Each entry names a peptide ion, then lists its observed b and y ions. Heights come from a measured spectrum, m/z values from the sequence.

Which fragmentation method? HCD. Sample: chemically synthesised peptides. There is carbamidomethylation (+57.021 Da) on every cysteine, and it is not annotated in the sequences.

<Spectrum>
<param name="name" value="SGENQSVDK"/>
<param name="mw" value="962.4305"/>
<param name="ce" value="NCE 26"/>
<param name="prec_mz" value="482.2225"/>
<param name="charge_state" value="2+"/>
<peakList>
  <Peak mass_to_charge="690.342" intensity="100" ion="y6"/>
  <Peak mass_to_charge="448.240" intensity="59" ion="y4"/>
  <Peak mass_to_charge="262.140" intensity="53" ion="y2"/>
  <Peak mass_to_charge="145.061" intensity="46" ion="b2"/>
  <Peak mass_to_charge="819.384" intensity="38" ion="y7"/>
  <Peak mass_to_charge="274.103" intensity="28" ion="b3"/>
  <Peak mass_to_charge="147.113" intensity="27" ion="y1"/>
  <Peak mass_to_charge="576.299" intensity="27" ion="y5"/>
  <Peak mass_to_charge="876.406" intensity="25" ion="y8"/>
  <Peak mass_to_charge="361.208" intensity="15" ion="y3"/>
  <Peak mass_to_charge="388.146" intensity="11" ion="b4"/>
  <Peak mass_to_charge="438.707" intensity="11" ion="y8++"/>
  <Peak mass_to_charge="516.205" intensity="9" ion="b5"/>
  <Peak mass_to_charge="410.196" intensity="7" ion="y7++"/>
  <Peak mass_to_charge="345.674" intensity="5" ion="y6++"/>
  <Peak mass_to_charge="702.305" intensity="3" ion="b7"/>
  <Peak mass_to_charge="817.332" intensity="2" ion="b8"/>
</peakList>
</Spectrum>

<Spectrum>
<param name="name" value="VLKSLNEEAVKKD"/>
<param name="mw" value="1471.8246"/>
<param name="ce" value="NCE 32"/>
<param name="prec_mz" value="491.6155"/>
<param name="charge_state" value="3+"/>
<peakList>
  <Peak mass_to_charge="630.843" intensity="100" ion="y11++"/>
  <Peak mass_to_charge="262.140" intensity="47" ion="y2"/>
  <Peak mass_to_charge="687.385" intensity="45" ion="y12++"/>
  <Peak mass_to_charge="560.340" intensity="41" ion="y5"/>
  <Peak mass_to_charge="566.796" intensity="34" ion="y10++"/>
  <Peak mass_to_charge="390.235" intensity="30" ion="y3"/>
  <Peak mass_to_charge="213.160" intensity="26" ion="b2"/>
  <Peak mass_to_charge="134.045" intensity="21" ion="y1"/>
  <Peak mass_to_charge="489.303" intensity="21" ion="y4"/>
  <Peak mass_to_charge="689.383" intensity="17" ion="y6"/>
  <Peak mass_to_charge="1132.584" intensity="15" ion="y10"/>
  <Peak mass_to_charge="932.468" intensity="12" ion="y8"/>
  <Peak mass_to_charge="280.674" intensity="11" ion="y5++"/>
  <Peak mass_to_charge="784.456" intensity="10" ion="b7"/>
  <Peak mass_to_charge="818.425" intensity="10" ion="y7"/>
  <Peak mass_to_charge="466.738" intensity="8" ion="y8++"/>
  <Peak mass_to_charge="523.280" intensity="7" ion="y9++"/>
  <Peak mass_to_charge="606.353" intensity="7" ion="b11++"/>
  <Peak mass_to_charge="1045.552" intensity="5" ion="y9"/>
  <Peak mass_to_charge="345.195" intensity="4" ion="y6++"/>
  <Peak mass_to_charge="655.414" intensity="4" ion="b6"/>
  <Peak mass_to_charge="245.155" intensity="3" ion="y4++"/>
  <Peak mass_to_charge="409.716" intensity="3" ion="y7++"/>
</peakList>
</Spectrum>

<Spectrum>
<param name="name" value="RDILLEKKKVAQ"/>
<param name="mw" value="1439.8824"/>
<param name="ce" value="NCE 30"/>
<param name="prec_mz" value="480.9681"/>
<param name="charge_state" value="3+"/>
<peakList>
  <Peak mass_to_charge="147.076" intensity="100" ion="y1"/>
  <Peak mass_to_charge="647.914" intensity="87" ion="b11++"/>
  <Peak mass_to_charge="498.303" intensity="82" ion="b4"/>
  <Peak mass_to_charge="740.430" intensity="56" ion="b6"/>
  <Peak mass_to_charge="611.388" intensity="49" ion="b5"/>
  <Peak mass_to_charge="351.237" intensity="46" ion="y6++"/>
  <Peak mass_to_charge="612.395" intensity="40" ion="b10++"/>
  <Peak mass_to_charge="573.372" intensity="38" ion="y5"/>
  <Peak mass_to_charge="385.219" intensity="34" ion="b3"/>
  <Peak mass_to_charge="218.114" intensity="24" ion="y2"/>
  <Peak mass_to_charge="701.467" intensity="20" ion="y6"/>
  <Peak mass_to_charge="445.277" intensity="18" ion="y4"/>
  <Peak mass_to_charge="498.814" intensity="15" ion="b8++"/>
  <Peak mass_to_charge="562.861" intensity="14" ion="b9++"/>
  <Peak mass_to_charge="830.509" intensity="14" ion="y7"/>
  <Peak mass_to_charge="868.525" intensity="12" ion="b7"/>
  <Peak mass_to_charge="472.300" intensity="10" ion="y8++"/>
  <Peak mass_to_charge="272.135" intensity="9" ion="b2"/>
  <Peak mass_to_charge="415.758" intensity="8" ion="y7++"/>
  <Peak mass_to_charge="585.384" intensity="5" ion="y10++"/>
  <Peak mass_to_charge="317.182" intensity="4" ion="y3"/>
  <Peak mass_to_charge="943.594" intensity="3" ion="y8"/>
  <Peak mass_to_charge="996.620" intensity="3" ion="b8"/>
  <Peak mass_to_charge="249.655" intensity="2" ion="b4++"/>
  <Peak mass_to_charge="642.898" intensity="2" ion="y11++"/>
</peakList>
</Spectrum>

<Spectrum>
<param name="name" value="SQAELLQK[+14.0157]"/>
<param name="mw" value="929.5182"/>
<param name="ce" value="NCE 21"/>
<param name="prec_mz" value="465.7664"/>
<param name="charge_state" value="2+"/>
<peakList>
  <Peak mass_to_charge="715.435" intensity="100" ion="y6"/>
  <Peak mass_to_charge="216.098" intensity="56" ion="b2"/>
  <Peak mass_to_charge="644.398" intensity="18" ion="y5"/>
  <Peak mass_to_charge="287.135" intensity="9" ion="b3"/>
  <Peak mass_to_charge="515.355" intensity="9" ion="y4"/>
  <Peak mass_to_charge="402.271" intensity="7" ion="y3"/>
  <Peak mass_to_charge="422.250" intensity="4" ion="y7++"/>
  <Peak mass_to_charge="161.128" intensity="3" ion="y1"/>
  <Peak mass_to_charge="289.187" intensity="3" ion="y2"/>
  <Peak mass_to_charge="416.178" intensity="3" ion="b4"/>
  <Peak mass_to_charge="529.262" intensity="2" ion="b5"/>
  <Peak mass_to_charge="642.346" intensity="2" ion="b6"/>
  <Peak mass_to_charge="770.404" intensity="1" ion="b7"/>
</peakList>
</Spectrum>

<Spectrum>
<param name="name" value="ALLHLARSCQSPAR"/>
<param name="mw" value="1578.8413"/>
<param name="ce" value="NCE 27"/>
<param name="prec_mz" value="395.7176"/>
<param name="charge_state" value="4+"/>
<peakList>
  <Peak mass_to_charge="573.296" intensity="100" ion="y10++"/>
  <Peak mass_to_charge="428.219" intensity="96" ion="y11+++"/>
  <Peak mass_to_charge="343.209" intensity="62" ion="y3"/>
  <Peak mass_to_charge="465.914" intensity="41" ion="y12+++"/>
  <Peak mass_to_charge="516.754" intensity="32" ion="y9++"/>
  <Peak mass_to_charge="641.825" intensity="32" ion="y11++"/>
  <Peak mass_to_charge="503.609" intensity="18" ion="y13+++"/>
  <Peak mass_to_charge="175.119" intensity="15" ion="y1"/>
  <Peak mass_to_charge="430.241" intensity="14" ion="y4"/>
  <Peak mass_to_charge="575.811" intensity="12" ion="b10++"/>
  <Peak mass_to_charge="185.128" intensity="10" ion="b2"/>
  <Peak mass_to_charge="511.782" intensity="9" ion="b9++"/>
  <Peak mass_to_charge="246.156" intensity="8" ion="y2"/>
  <Peak mass_to_charge="172.108" intensity="7" ion="y3++"/>
  <Peak mass_to_charge="435.271" intensity="6" ion="b4"/>
  <Peak mass_to_charge="413.221" intensity="4" ion="b11+++"/>
  <Peak mass_to_charge="698.367" intensity="4" ion="y12++"/>
  <Peak mass_to_charge="481.235" intensity="2" ion="y8++"/>
  <Peak mass_to_charge="548.355" intensity="2" ion="b5"/>
  <Peak mass_to_charge="558.299" intensity="2" ion="y5"/>
  <Peak mass_to_charge="805.362" intensity="2" ion="y7"/>
  <Peak mass_to_charge="215.624" intensity="1" ion="y4++"/>
  <Peak mass_to_charge="431.767" intensity="1" ion="b8++"/>
</peakList>
</Spectrum>

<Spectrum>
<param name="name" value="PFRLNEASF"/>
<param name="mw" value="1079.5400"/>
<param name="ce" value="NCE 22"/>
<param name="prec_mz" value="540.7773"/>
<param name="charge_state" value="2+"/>
<peakList>
  <Peak mass_to_charge="458.238" intensity="100" ion="b8++"/>
  <Peak mass_to_charge="828.436" intensity="95" ion="b7"/>
  <Peak mass_to_charge="253.118" intensity="79" ion="y2"/>
  <Peak mass_to_charge="166.086" intensity="68" ion="y1"/>
  <Peak mass_to_charge="414.722" intensity="63" ion="b7++"/>
  <Peak mass_to_charge="915.468" intensity="63" ion="b8"/>
  <Peak mass_to_charge="757.399" intensity="26" ion="b6"/>
  <Peak mass_to_charge="379.203" intensity="16" ion="b6++"/>
  <Peak mass_to_charge="401.230" intensity="11" ion="b3"/>
  <Peak mass_to_charge="628.357" intensity="11" ion="b5"/>
  <Peak mass_to_charge="836.426" intensity="11" ion="y7"/>
  <Peak mass_to_charge="983.495" intensity="5" ion="y8"/>
</peakList>
</Spectrum>

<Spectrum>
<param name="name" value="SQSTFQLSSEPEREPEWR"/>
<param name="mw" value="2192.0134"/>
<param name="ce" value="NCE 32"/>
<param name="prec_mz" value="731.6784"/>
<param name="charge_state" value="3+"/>
<peakList>
  <Peak mass_to_charge="989.469" intensity="100" ion="y16++"/>
  <Peak mass_to_charge="216.098" intensity="36" ion="b2"/>
  <Peak mass_to_charge="821.895" intensity="34" ion="y13++"/>
  <Peak mass_to_charge="895.429" intensity="33" ion="y14++"/>
  <Peak mass_to_charge="945.953" intensity="32" ion="y15++"/>
  <Peak mass_to_charge="757.865" intensity="29" ion="y12++"/>
  <Peak mass_to_charge="701.323" intensity="26" ion="y11++"/>
  <Peak mass_to_charge="361.198" intensity="25" ion="y2"/>
  <Peak mass_to_charge="549.770" intensity="13" ion="y8++"/>
  <Peak mass_to_charge="587.294" intensity="12" ion="y4"/>
  <Peak mass_to_charge="175.119" intensity="8" ion="y1"/>
  <Peak mass_to_charge="657.807" intensity="7" ion="y10++"/>
  <Peak mass_to_charge="303.130" intensity="6" ion="b3"/>
  <Peak mass_to_charge="614.291" intensity="3" ion="y9++"/>
  <Peak mass_to_charge="436.722" intensity="1" ion="y6++"/>
  <Peak mass_to_charge="872.437" intensity="1" ion="y6"/>
</peakList>
</Spectrum>

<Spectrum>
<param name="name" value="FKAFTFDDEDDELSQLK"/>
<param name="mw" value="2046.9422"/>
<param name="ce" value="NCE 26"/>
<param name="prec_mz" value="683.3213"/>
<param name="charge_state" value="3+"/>
<peakList>
  <Peak mass_to_charge="475.287" intensity="100" ion="y4"/>
  <Peak mass_to_charge="588.372" intensity="79" ion="y5"/>
  <Peak mass_to_charge="947.468" intensity="78" ion="y8"/>
  <Peak mass_to_charge="832.441" intensity="56" ion="y7"/>
  <Peak mass_to_charge="717.414" intensity="40" ion="y6"/>
  <Peak mass_to_charge="260.197" intensity="29" ion="y2"/>
  <Peak mass_to_charge="972.446" intensity="29" ion="b8"/>
  <Peak mass_to_charge="276.171" intensity="23" ion="b2"/>
  <Peak mass_to_charge="666.275" intensity="23" ion="b11++"/>
  <Peak mass_to_charge="742.392" intensity="21" ion="b6"/>
  <Peak mass_to_charge="494.276" intensity="18" ion="b4"/>
  <Peak mass_to_charge="595.324" intensity="17" ion="b5"/>
  <Peak mass_to_charge="147.113" intensity="16" ion="y1"/>
  <Peak mass_to_charge="857.419" intensity="15" ion="b7"/>
  <Peak mass_to_charge="1101.489" intensity="15" ion="b9"/>
  <Peak mass_to_charge="486.727" intensity="14" ion="b8++"/>
  <Peak mass_to_charge="730.796" intensity="14" ion="b12++"/>
  <Peak mass_to_charge="1191.538" intensity="14" ion="y10"/>
  <Peak mass_to_charge="1216.516" intensity="14" ion="b10"/>
  <Peak mass_to_charge="1331.543" intensity="14" ion="b11"/>
  <Peak mass_to_charge="1076.511" intensity="13" ion="y9"/>
  <Peak mass_to_charge="347.208" intensity="11" ion="b3"/>
  <Peak mass_to_charge="608.761" intensity="11" ion="b10++"/>
  <Peak mass_to_charge="429.213" intensity="10" ion="b7++"/>
  <Peak mass_to_charge="1460.585" intensity="10" ion="b12"/>
  <Peak mass_to_charge="388.255" intensity="8" ion="y3"/>
  <Peak mass_to_charge="474.238" intensity="8" ion="y8++"/>
  <Peak mass_to_charge="727.320" intensity="7" ion="y12++"/>
  <Peak mass_to_charge="1306.564" intensity="7" ion="y11"/>
  <Peak mass_to_charge="551.248" intensity="6" ion="b9++"/>
  <Peak mass_to_charge="294.689" intensity="5" ion="y5++"/>
</peakList>
</Spectrum>

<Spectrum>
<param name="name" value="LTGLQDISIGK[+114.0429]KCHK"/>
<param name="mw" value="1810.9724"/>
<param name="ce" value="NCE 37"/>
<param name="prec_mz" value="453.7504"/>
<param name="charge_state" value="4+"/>
<peakList>
  <Peak mass_to_charge="536.290" intensity="100" ion="y8++"/>
  <Peak mass_to_charge="871.457" intensity="97" ion="y6"/>
  <Peak mass_to_charge="436.232" intensity="79" ion="y6++"/>
  <Peak mass_to_charge="444.202" intensity="48" ion="y3"/>
  <Peak mass_to_charge="572.297" intensity="40" ion="y4"/>
  <Peak mass_to_charge="272.160" intensity="34" ion="b3"/>
  <Peak mass_to_charge="407.721" intensity="32" ion="y5++"/>
  <Peak mass_to_charge="492.774" intensity="31" ion="y7++"/>
  <Peak mass_to_charge="147.113" intensity="29" ion="y1"/>
  <Peak mass_to_charge="215.139" intensity="29" ion="b2"/>
  <Peak mass_to_charge="385.245" intensity="28" ion="b4"/>
  <Peak mass_to_charge="628.330" intensity="28" ion="b6"/>
  <Peak mass_to_charge="284.172" intensity="27" ion="y2"/>
  <Peak mass_to_charge="814.435" intensity="20" ion="y5"/>
  <Peak mass_to_charge="650.346" intensity="17" ion="y10++"/>
  <Peak mass_to_charge="592.832" intensity="16" ion="y9++"/>
  <Peak mass_to_charge="1071.573" intensity="16" ion="y8"/>
  <Peak mass_to_charge="984.541" intensity="8" ion="y7"/>
  <Peak mass_to_charge="513.303" intensity="7" ion="b5"/>
  <Peak mass_to_charge="714.375" intensity="4" ion="y11++"/>
  <Peak mass_to_charge="1299.684" intensity="2" ion="y10"/>
</peakList>
</Spectrum>

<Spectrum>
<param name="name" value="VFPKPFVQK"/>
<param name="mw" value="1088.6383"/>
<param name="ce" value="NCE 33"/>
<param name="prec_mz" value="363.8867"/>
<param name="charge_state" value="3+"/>
<peakList>
  <Peak mass_to_charge="618.361" intensity="100" ion="y5"/>
  <Peak mass_to_charge="374.240" intensity="28" ion="y3"/>
  <Peak mass_to_charge="344.197" intensity="27" ion="b3"/>
  <Peak mass_to_charge="275.171" intensity="26" ion="y2"/>
  <Peak mass_to_charge="147.113" intensity="24" ion="y1"/>
  <Peak mass_to_charge="521.308" intensity="14" ion="y4"/>
  <Peak mass_to_charge="746.456" intensity="11" ion="y6"/>
  <Peak mass_to_charge="247.144" intensity="7" ion="b2"/>
  <Peak mass_to_charge="309.684" intensity="6" ion="y5++"/>
  <Peak mass_to_charge="716.413" intensity="6" ion="b6"/>
  <Peak mass_to_charge="261.158" intensity="5" ion="y4++"/>
  <Peak mass_to_charge="569.345" intensity="4" ion="b5"/>
  <Peak mass_to_charge="843.509" intensity="3" ion="y7"/>
</peakList>
</Spectrum>